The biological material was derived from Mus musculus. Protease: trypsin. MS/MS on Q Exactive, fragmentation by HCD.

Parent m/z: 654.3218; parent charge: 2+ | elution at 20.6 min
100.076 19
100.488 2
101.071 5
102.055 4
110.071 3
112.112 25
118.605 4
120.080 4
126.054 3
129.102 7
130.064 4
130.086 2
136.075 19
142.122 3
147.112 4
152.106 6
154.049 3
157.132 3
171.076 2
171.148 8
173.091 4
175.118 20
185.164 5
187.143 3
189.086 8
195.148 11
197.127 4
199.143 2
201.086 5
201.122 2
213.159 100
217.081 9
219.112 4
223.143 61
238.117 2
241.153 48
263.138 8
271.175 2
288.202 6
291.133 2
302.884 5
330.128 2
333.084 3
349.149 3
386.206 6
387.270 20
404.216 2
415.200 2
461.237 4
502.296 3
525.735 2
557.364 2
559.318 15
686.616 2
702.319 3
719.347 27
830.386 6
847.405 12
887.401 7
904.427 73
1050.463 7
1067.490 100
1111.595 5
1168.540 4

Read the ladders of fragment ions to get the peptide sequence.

Precursor at m/z 654.3218 and 2+, hence neutral mass 1306.629 Da.

The y series goes from the C-terminus, and its starting value is water plus a proton (19.018):
y1 175.118: +156.100 = R
y2 288.202: +113.084 = L/I
y3 387.270: +99.068 = V
y4 502.296: +115.026 = D
y5 559.318: +57.022 = G
y6 719.347: +160.029 = C(+57.02)
y7 847.405: +128.058 = Q
y8 904.427: +57.022 = G
y9 1067.490: +163.063 = Y
y10 1168.540: +101.050 = T
Intact peptide (MH+) less the final y ion: 139.10 = L/I with the terminal +26.02

The b series is read from the N-terminus and starts from a proton (1.007):
b ion 241.153: +240.146 = a gap, left open
b ion 404.216: +163.063 = Y
b ion 461.237: +57.021 = G

The peptide comes out as [Delta:H(2)C(2)]-ITYGQC[Carbamidomethyl]GDVLR, calculated mass 1306.634 Da. The steps do not tell L from I, so the letters chosen there are not shown by the ladders.

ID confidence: good
Fragment matches:
  175.118 y1
  288.202 y2
  387.270 y3
  502.296 y4
  559.318 y5
  719.347 y6
  847.405 y7
  904.427 y8
  1067.490 y9
  1168.540 y10
  241.153 b2
  404.216 b3
  461.237 b4
  271.175 y2-NH3
  702.319 y6-NH3
  830.386 y7-NH3
  415.200 y7-H2O^2
  887.401 y8-NH3
  1050.463 y9-NH3
  525.735 y9-NH3^2
  223.143 b2-H2O
  386.206 b3-H2O
  112.112 a1
  213.159 a2
  333.084 int. C[Carbamidomethyl]GD
  349.149 int. YGQ
  101.071 Imm-Q
  136.075 Imm-Y